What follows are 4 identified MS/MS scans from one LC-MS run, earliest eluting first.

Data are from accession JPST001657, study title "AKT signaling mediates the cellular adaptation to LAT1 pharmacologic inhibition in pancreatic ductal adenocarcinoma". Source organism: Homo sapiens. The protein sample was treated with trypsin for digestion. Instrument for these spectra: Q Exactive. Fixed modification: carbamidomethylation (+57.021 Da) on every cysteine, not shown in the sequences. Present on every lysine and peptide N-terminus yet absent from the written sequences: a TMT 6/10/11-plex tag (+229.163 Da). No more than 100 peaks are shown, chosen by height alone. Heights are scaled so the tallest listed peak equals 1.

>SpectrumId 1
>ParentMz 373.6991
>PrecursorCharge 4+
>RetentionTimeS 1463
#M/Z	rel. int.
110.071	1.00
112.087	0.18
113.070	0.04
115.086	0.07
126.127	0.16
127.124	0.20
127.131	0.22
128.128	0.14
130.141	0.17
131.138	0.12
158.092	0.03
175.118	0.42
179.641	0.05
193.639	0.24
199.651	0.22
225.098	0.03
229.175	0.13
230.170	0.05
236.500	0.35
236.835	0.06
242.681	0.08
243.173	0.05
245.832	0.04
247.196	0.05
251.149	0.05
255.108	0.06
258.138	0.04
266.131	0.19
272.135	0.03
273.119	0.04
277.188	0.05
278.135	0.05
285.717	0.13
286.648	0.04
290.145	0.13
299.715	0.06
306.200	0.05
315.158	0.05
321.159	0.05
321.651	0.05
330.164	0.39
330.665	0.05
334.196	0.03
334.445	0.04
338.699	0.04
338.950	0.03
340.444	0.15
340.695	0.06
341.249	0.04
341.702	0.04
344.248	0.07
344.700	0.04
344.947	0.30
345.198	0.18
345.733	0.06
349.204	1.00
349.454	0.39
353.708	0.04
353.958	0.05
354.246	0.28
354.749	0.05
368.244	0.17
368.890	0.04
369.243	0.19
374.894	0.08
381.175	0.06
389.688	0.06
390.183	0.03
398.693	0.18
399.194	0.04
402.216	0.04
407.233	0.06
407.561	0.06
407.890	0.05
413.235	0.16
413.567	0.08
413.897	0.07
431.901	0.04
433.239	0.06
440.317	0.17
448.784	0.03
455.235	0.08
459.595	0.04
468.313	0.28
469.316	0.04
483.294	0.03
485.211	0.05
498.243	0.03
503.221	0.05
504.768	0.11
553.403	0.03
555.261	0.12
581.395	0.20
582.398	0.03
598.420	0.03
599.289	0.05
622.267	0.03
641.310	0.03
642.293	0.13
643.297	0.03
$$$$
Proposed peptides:
- RVLHSGS(ph)RDR	highly likely
- RVLHS(ph)GSRDR	less likely
The peaks do not settle the modification site.
Theoretical neutral mass: 1490.7670 Da; Precursor mass error: +0.2 ppm; Species: Homo sapiens
Matched peaks, assuming the first: precursor-H3PO4⁴⁺ = 349.204, immonium H = 110.071, y1 = 175.118, y6-H3PO4²⁺ = 330.164, precursor-H3PO4⁴⁺ iso1 = 349.454, b2-NH3 = 468.313, b1²⁺ = 193.639, reporter ion = 127.131, b3-NH3 = 581.395, reporter ion = 127.124, y7-H3PO4²⁺ = 398.693, immonium R-NH3 = 112.087, reporter ion = 130.141, b4²⁺ = 368.244, reporter ion = 126.127, reporter ion = 128.128, y2 = 290.145, reporter ion = 131.138, y9-H3PO4²⁺ = 504.768, y8-H3PO4²⁺ = 455.235, b3²⁺ = 299.715, y6-H3PO4²⁺ iso1 = 330.665, b2²⁺ = 243.173, LH internal = 251.149, intact tag = 230.170, y5-H3PO4²⁺ = 286.648, y7-H3PO4²⁺ iso1 = 399.194, y4-H3PO4²⁺ = 258.138, b2-NH3 iso1 = 469.316, y2-NH3 = 273.119, b4³⁺ = 245.832, HS internal = 225.098, y1-NH3 = 158.092, b3-NH3 iso1 = 582.398, b3 = 598.420, y2-H2O = 272.135

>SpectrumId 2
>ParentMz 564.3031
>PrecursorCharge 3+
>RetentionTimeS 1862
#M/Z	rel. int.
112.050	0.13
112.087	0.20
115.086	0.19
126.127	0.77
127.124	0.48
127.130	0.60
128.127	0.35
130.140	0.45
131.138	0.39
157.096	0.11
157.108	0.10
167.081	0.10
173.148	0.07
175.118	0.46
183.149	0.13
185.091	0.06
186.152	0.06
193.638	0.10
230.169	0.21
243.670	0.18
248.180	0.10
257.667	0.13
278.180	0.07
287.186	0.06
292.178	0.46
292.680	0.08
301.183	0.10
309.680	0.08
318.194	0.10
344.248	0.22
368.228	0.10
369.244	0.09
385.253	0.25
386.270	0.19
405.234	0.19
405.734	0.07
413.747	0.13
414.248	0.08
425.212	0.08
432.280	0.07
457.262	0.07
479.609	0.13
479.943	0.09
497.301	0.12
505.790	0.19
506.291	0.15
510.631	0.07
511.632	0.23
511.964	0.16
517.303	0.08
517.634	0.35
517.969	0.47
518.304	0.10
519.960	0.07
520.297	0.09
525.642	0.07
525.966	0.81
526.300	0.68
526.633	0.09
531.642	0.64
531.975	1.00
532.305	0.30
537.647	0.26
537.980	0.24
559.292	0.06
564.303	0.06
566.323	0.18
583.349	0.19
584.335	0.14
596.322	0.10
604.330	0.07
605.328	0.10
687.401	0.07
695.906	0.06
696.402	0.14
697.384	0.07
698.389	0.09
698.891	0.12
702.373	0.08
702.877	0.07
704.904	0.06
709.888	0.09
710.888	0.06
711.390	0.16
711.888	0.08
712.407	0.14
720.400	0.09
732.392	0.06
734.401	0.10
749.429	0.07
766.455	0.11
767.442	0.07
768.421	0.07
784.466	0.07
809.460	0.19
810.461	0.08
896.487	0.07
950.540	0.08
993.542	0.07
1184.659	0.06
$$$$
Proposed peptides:
- RQS(ph)PSPSTRPIR	almost certain
Theoretical neutral mass: 1689.8879 Da; Precursor mass error: -0.2 ppm; Species: Homo sapiens
Matched peaks: precursor-H3PO4³⁺ iso1 = 531.975, reporter ion = 126.127, precursor-H3PO4³⁺ = 531.642, reporter ion = 127.130, reporter ion = 127.124, y1 = 175.118, b3-H3PO4²⁺ = 292.178, reporter ion = 130.140, reporter ion = 131.138, reporter ion = 128.127, precursor-H3PO4³⁺ iso2 = 532.305, y3 = 385.253, intact tag = 230.169, immonium R-NH3 = 112.087, b1 = 386.270, y7-NH3²⁺ = 405.234, y7-NH3 = 809.460, b3-H3PO4 = 583.349, y9²⁺ = 505.790, y9²⁺ iso1 = 506.291, y6-NH3 = 712.407, b2²⁺ = 257.667, y7²⁺ = 413.747, b2-NH3 = 497.301, y3-NH3 = 368.228, y1-H2O = 157.108, b1²⁺ = 193.638, b3-H3PO4²⁺ iso1 = 292.680, y7-NH3 iso1 = 810.461, y7²⁺ iso1 = 414.248, y9-NH3 = 993.542, y11-H3PO4²⁺ = 604.330, y7-NH3²⁺ iso1 = 405.734, y8-NH3 = 896.487, y8²⁺ = 457.262, precursor³⁺ = 564.303

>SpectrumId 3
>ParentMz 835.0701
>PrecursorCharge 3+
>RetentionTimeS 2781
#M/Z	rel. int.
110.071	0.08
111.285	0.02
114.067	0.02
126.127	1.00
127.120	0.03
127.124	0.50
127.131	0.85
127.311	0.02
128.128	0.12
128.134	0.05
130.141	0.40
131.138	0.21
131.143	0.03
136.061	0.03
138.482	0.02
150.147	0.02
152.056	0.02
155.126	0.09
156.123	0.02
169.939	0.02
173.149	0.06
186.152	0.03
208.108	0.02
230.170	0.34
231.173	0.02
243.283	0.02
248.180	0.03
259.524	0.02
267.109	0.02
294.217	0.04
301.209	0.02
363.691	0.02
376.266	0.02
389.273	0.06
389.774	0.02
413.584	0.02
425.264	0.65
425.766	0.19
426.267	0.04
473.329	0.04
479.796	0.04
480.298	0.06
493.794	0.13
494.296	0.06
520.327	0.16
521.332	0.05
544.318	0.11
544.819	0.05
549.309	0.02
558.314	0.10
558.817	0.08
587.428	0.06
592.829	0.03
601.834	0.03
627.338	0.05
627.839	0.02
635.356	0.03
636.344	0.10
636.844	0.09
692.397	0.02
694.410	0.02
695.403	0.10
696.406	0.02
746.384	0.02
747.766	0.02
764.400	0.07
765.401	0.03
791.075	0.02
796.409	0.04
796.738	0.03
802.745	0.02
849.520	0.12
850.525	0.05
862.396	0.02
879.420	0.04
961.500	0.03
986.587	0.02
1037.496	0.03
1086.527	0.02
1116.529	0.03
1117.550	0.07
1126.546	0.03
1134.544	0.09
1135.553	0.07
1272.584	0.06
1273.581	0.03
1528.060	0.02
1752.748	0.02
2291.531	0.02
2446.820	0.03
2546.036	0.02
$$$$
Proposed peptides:
- KFDHESS(ph)PGTDEDKSG	highly likely
- KFDHES(ph)SPGTDEDKSG	less likely
The peaks do not settle the modification site.
Theoretical neutral mass: 2502.1884 Da; Precursor mass error: +0.0 ppm; Species: Homo sapiens
Matched peaks, assuming the first: reporter ion = 126.127, reporter ion = 127.131, b3²⁺ = 425.264, reporter ion = 127.124, reporter ion = 130.141, intact tag = 230.170, reporter ion = 131.138, b3²⁺ iso1 = 425.766, y3 = 520.327, b4²⁺ = 493.794, reporter ion = 128.128, b3 = 849.520, b7-H3PO4²⁺ = 636.344, b5²⁺ = 558.314, y9 = 1134.544, b7-H3PO4²⁺ iso1 = 636.844, immonium H = 110.071, b5²⁺ iso1 = 558.817, y9 iso1 = 1135.553, y5 = 764.400, b4²⁺ iso1 = 494.296, b1 = 587.428, b3 iso1 = 850.525, y3 iso1 = 521.332, reporter ion = 128.134, b3²⁺ iso2 = 426.267, y6 = 879.420, b1²⁺ = 294.217, b6-H2O²⁺ = 592.829, y8 = 1037.496, y5 iso1 = 765.401, reporter ion = 131.143, reporter ion = 127.120, b6²⁺ = 601.834, y9-H2O = 1116.529, y4 = 635.356, HE internal = 267.109, y5-H2O = 746.384, b5-H2O²⁺ = 549.309, y6-NH3 = 862.396, b4 = 986.587, intact tag iso1 = 231.173

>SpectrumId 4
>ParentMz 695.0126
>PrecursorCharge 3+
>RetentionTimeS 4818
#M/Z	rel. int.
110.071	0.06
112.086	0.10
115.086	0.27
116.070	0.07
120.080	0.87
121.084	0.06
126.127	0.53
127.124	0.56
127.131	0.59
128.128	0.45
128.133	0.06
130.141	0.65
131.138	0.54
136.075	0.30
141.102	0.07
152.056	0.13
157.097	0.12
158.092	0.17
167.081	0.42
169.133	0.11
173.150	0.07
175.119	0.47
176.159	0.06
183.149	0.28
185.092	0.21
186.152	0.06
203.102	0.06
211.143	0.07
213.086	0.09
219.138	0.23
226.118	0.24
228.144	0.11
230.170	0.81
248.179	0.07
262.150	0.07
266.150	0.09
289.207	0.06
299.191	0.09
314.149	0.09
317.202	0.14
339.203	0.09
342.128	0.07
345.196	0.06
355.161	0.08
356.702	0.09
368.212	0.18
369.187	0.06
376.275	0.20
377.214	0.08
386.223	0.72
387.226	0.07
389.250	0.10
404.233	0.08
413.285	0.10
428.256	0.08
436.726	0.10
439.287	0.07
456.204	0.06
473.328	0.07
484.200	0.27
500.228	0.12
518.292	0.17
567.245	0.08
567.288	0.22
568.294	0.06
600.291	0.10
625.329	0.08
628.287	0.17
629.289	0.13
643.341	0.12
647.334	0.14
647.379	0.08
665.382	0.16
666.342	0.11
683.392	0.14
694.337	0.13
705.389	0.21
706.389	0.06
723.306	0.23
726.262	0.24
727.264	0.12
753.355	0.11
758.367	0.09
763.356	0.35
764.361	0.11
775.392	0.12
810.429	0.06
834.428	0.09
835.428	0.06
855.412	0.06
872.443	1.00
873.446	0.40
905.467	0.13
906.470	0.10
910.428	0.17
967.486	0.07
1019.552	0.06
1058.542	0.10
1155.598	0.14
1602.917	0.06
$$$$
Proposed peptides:
- SS(ph)PLSFPSVPQEETLR	almost certain
Theoretical neutral mass: 2082.0237 Da; Precursor mass error: -3.7 ppm; Species: Homo sapiens
Matched peaks: y7 = 872.443, immonium F = 120.080, intact tag = 230.170, b2-H3PO4 = 386.223, reporter ion = 130.141, reporter ion = 127.131, reporter ion = 127.124, reporter ion = 131.138, reporter ion = 126.127, y1 = 175.119, reporter ion = 128.128, y7 iso1 = 873.446, b5-H2O = 763.356, b2 = 484.200, b6-H2O = 910.428, y4 = 518.292, y1-NH3 = 158.092, b5-H3PO4 = 683.392, y10 = 1155.598, b1 = 317.202, y5 = 647.334, y6 = 775.392, b5-H2O iso1 = 764.361, y9 = 1058.542, y3 = 389.250, y7²⁺ = 436.726, immonium R-NH3 = 112.086, y6-NH3 = 758.367, PQE internal = 355.161, b2-H3PO4 iso1 = 387.226, immonium F iso1 = 121.084, reporter ion = 128.133, y7-NH3 = 855.412, a2 = 456.204, a1 = 289.207